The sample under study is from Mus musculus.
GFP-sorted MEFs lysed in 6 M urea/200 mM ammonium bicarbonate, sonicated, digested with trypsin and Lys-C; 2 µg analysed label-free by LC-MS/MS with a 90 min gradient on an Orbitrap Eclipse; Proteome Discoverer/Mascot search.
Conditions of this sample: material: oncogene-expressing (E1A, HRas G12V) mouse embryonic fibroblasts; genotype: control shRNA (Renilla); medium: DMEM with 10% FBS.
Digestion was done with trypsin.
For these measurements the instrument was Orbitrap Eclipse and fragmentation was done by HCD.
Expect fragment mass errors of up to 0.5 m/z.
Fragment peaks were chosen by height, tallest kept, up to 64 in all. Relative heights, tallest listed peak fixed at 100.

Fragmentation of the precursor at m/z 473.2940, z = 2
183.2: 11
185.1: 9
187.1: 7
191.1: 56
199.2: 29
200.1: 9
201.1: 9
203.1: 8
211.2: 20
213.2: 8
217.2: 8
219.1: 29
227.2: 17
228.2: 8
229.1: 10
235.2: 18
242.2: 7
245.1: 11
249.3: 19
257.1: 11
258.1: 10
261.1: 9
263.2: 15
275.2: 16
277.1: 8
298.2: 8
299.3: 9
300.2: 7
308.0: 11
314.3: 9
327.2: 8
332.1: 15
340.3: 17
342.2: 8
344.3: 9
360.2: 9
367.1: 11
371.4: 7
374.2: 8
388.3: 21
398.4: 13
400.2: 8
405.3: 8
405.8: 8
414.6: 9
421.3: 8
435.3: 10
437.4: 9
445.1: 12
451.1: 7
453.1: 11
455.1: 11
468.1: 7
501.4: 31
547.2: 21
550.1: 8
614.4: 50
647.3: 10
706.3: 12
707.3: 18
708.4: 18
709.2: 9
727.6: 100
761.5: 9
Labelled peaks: y(2) +QK 275.2, y(3) +L 388.3, y(4) +L 501.4, y(5) +L 614.4, y(6) +L 727.6, b(2) +SM 219.1, b(3) +L 332.1, y(3)-NH3 371.4, a(2) 191.1
Putative peptide: SMLLLLQK
Confidence: very strong, 99%
Other contenders: none in contention
Calculated monoisotopic mass: 944.5729 Da; Explained intensity: 35%; Bonds covered: 5 of 7; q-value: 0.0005; Residues the ladder does not order: S1-M2, Q7-K8